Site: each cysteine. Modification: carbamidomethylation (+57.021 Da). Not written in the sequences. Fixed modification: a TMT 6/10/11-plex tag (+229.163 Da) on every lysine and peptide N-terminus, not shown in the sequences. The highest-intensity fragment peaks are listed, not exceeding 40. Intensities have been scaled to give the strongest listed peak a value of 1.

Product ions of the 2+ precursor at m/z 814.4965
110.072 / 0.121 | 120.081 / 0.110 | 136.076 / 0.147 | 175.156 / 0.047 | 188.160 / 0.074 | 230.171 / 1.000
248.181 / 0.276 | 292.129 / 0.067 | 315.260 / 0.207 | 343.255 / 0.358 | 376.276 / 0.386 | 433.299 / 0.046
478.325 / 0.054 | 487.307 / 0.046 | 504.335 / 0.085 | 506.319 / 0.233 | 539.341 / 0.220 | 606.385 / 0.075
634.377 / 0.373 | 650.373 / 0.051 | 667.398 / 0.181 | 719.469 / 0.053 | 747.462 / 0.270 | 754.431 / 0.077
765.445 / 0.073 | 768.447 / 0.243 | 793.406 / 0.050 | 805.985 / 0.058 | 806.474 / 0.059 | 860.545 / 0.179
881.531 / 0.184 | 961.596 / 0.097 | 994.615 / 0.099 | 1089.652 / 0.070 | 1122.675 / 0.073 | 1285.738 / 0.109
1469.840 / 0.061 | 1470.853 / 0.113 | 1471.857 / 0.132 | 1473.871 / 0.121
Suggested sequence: LYQLLTQYK, probability 0.99
PTMs: only the fixed ones
Formula: C72[13C]8H128N14[15N]2O19
Calculated monoisotopic mass: 1626.9751 Da
Intensity explained: 76%
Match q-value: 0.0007
From protein: Regulator of microtubule dynamics protein 1 (RMDN1, Q96DB5)
Position in protein: 102-110
Precursor neutral mass: 1626.978 Da
Order taken from the database: none
Ions assigned:
110.072 / 0.121 <?> | 120.081 / 0.110 <?> | 136.076 / 0.147 <imm Y> | 175.156 / 0.047 <?> | 188.160 / 0.074 <?> | 230.171 / 1.000 <whole tag>
248.181 / 0.276 <?> | 292.129 / 0.067 <internal-YQ> | 315.260 / 0.207 <a1> | 343.255 / 0.358 <b1> | 376.276 / 0.386 <y1> | 433.299 / 0.046 <?>
478.325 / 0.054 <a2> | 487.307 / 0.046 <?> | 504.335 / 0.085 <?> | 506.319 / 0.233 <b2> | 539.341 / 0.220 <y2> | 606.385 / 0.075 <a3>
634.377 / 0.373 <b3> | 650.373 / 0.051 <y3-NH3> | 667.398 / 0.181 <y3> | 719.469 / 0.053 <a4> | 747.462 / 0.270 <b4> | 754.431 / 0.077 <?>
765.445 / 0.073 <?> | 768.447 / 0.243 <y4> | 793.406 / 0.050 <?> | 805.985 / 0.058 <precursor-NH3^2> | 806.474 / 0.059 <?> | 860.545 / 0.179 <b5>
881.531 / 0.184 <y5> | 961.596 / 0.097 <b6> | 994.615 / 0.099 <y6> | 1089.652 / 0.070 <b7> | 1122.675 / 0.073 <y7> | 1285.738 / 0.109 <y8>
1469.840 / 0.061 <?> | 1470.853 / 0.113 <?> | 1471.857 / 0.132 <?> | 1473.871 / 0.121 <?>

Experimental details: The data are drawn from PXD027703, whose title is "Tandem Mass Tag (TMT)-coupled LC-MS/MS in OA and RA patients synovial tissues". This one is from Homo sapiens. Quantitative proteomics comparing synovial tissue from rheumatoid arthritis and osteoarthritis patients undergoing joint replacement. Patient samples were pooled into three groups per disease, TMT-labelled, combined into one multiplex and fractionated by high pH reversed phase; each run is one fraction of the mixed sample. The peptides result from digestion with trypsin. Note that the data were acquired on Q Exactive with HCD fragmentation.